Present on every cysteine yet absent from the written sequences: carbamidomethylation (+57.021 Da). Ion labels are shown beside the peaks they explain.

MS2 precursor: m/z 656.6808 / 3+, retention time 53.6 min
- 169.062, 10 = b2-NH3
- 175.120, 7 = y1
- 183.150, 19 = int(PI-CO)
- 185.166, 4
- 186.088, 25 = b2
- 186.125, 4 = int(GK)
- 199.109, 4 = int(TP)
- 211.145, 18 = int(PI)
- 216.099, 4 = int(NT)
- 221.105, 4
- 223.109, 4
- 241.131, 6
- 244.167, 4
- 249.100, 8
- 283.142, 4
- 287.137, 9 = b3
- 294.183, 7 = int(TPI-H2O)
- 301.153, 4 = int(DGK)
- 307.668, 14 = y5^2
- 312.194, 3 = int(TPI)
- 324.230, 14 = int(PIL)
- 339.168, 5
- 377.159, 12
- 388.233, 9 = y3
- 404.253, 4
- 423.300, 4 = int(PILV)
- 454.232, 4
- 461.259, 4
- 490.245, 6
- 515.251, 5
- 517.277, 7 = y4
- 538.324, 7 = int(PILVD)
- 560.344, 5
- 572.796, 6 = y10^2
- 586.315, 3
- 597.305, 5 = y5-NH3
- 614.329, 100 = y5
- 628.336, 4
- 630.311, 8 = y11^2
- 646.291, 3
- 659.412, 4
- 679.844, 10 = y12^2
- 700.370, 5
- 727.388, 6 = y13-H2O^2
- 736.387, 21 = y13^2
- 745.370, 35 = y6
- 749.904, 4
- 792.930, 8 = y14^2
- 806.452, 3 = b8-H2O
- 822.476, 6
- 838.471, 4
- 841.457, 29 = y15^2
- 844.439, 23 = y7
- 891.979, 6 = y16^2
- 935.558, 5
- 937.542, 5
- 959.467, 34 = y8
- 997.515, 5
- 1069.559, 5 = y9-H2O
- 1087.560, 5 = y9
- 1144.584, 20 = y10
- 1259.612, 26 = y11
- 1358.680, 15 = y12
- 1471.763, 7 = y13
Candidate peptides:
#1 ANTPILVDGKDVMPEVNR - 99%
Mods: none
Elemental formula: C84H142N24O28S
Error: +3.0 ppm
Matched intensity: 81%
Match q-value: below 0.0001
Protein: Glucose-6-phosphate isomerase (GPI, A0A6J2F081)
Position in protein: 107-124
Neutral mass: 1967.021 Da
Order not fixed by the main ion series: A1-N2, V16-N17

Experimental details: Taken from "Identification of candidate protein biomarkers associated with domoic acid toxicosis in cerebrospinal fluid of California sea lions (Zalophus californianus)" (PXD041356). Taxon: Zalophus californianus. Sample details: material: cerebrospinal fluid; setting: stranded animals in rehabilitation, collected post-mortem. Digest: trypsin. Note that the instrument was Orbitrap Fusion Lumos.